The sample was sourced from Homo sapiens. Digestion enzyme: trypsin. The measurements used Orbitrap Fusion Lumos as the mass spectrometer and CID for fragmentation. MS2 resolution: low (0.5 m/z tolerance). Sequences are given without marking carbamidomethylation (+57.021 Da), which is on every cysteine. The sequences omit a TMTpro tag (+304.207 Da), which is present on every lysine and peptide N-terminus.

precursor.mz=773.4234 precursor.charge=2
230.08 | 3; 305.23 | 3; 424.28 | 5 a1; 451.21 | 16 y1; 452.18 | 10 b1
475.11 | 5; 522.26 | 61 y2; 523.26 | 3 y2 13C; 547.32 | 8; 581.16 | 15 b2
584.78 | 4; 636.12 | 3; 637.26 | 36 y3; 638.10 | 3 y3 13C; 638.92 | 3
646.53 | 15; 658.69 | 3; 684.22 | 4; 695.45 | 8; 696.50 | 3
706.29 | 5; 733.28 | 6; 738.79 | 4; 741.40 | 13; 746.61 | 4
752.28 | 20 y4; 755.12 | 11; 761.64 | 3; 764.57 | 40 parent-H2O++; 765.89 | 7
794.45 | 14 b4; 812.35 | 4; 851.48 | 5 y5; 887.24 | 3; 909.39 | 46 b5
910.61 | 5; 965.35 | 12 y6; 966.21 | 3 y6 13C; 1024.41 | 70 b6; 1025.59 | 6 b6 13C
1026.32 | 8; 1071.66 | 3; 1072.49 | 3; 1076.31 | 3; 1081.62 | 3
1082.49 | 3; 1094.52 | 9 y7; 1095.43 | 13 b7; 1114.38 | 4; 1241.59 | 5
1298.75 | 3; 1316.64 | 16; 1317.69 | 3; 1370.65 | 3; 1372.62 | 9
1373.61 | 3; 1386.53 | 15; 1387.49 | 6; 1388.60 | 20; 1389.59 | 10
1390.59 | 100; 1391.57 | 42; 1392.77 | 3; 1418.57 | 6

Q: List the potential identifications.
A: FENVDDAK
Match confidence: 0.99

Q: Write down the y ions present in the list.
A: y1, y2, y3, y4, y5, y6 and y7.

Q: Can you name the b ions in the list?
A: b1, b2, b4, b5, b6 and b7.

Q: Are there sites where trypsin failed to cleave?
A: No missed sites.